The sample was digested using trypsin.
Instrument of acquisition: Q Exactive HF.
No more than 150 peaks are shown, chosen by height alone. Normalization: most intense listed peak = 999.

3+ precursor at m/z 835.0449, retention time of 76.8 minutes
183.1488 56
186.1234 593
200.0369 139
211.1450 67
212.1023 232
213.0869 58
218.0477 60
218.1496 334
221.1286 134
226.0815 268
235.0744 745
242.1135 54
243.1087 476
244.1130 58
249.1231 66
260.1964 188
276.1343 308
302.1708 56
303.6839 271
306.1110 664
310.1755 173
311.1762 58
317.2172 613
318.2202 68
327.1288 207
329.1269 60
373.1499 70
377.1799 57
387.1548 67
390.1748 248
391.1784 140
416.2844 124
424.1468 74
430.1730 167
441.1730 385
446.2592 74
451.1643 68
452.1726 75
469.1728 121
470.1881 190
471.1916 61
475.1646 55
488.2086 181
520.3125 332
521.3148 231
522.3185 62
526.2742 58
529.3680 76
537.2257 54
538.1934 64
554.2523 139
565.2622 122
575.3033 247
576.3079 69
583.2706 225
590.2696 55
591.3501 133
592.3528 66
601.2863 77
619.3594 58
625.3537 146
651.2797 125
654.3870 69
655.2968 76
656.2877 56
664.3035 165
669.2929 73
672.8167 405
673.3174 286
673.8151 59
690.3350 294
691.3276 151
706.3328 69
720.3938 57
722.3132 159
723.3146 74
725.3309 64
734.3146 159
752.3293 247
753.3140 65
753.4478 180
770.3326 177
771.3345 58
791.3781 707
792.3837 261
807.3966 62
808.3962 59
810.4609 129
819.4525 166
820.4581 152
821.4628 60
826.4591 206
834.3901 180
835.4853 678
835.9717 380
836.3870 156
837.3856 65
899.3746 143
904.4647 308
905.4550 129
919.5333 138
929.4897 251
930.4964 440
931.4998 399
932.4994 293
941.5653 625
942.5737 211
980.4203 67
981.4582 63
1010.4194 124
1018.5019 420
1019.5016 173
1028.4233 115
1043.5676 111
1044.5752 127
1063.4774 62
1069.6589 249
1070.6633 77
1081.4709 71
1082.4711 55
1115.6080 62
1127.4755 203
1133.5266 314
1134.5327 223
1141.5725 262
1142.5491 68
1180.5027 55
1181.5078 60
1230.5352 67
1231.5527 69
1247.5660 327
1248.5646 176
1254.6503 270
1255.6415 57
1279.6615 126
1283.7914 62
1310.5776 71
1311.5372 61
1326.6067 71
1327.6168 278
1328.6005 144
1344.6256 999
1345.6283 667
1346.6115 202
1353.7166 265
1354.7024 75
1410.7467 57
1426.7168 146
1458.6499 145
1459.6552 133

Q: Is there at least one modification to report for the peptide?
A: Yes, this peptide carries oxidation on M2.

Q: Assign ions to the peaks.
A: y2+ +AK at 218.15, y3+ +V at 317.22, y4+ +E at 446.26, y5+ +E at 575.30, y6+ +D at 690.34, y7+ +T at 791.38, y8+ +L at 904.46, y9+ +N at 1018.50, y10+ +D at 1133.53, y11+ +N at 1247.57, y12+ +P at 1344.63, y12++ at 672.82, y13+ +N at 1458.65, b2+ +SM[Oxidation] at 235.07, b3+ +A at 306.11, b4+ +Y at 469.17, b6+ +SL at 669.29, b7+ +T at 770.33, y11-NH3+ at 1230.54, y12-H2O+ at 1326.61, y12-NH3++ at 664.30, b3-CH4SO+ at 242.11, b4-H2O+ at 451.16, b5-H2O+ at 538.19, b6-H2O+ at 651.28, b7-H2O+ at 752.33, NP internal at 212.10, TF-CO internal at 221.13, QN internal at 243.11, TF internal at 249.12, FQ internal at 276.13, SLT internal at 302.17, PND internal at 327.13, TFQ internal at 377.18, FQN internal at 390.17, NPND internal at 441.17, TDEE internal at 475.16, PNDNL internal at 554.25, QN internal isotope at 244.11, y3+ isotope at 318.22, FQN internal isotope at 391.18, y5+ isotope at 576.31, y12++ isotope at 673.32, y12++ 2nd isotope at 673.82, b7+ isotope at 771.33, y7+ isotope at 792.38, y9+ isotope at 1019.50, y10+ isotope at 1134.53, y11+ isotope at 1248.56, y12+ isotope at 1345.63, y13+ isotope at 1459.66

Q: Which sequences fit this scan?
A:
1) SM[Oxidation]AYSLTFQNPNDNLTDEEVAK	99%
Probably mixed in: EGAETLKPSLDLVGKI (2+), giving y2+ at 260.20, y4+ at 416.28, y5+ at 529.37, y9+ at 941.57, y10+ at 1069.66, b11+ at 1141.57, b12+ at 1254.65, y12+ at 1283.79, b13+ at 1353.72, b14+ at 1410.75